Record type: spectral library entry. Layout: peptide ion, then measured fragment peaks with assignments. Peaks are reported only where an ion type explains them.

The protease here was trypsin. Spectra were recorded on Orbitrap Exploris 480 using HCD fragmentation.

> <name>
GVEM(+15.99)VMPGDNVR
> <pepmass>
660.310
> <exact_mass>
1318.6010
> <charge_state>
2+
(129.102, 1695) [a2]
(157.098, 781) [b2]
(286.141, 1084) [b3]
(358.145, 867) [internal VEM(+15.99)-H2O]
(376.156, 733) [internal VEM(+15.99)]
(388.231, 751) [y3]
(468.249, 787) [b5-CH4SO]
(504.248, 574) [a5]
(532.243, 690) [b5]
(599.290, 639) [b6-CH4SO]
(628.313, 639) [parent-CH4SO^2+]
(657.332, 10000) [y6]
(788.373, 4754) [y7]
(887.440, 2373) [y8]
(1034.474, 621) [y9]
Confidence: 0.99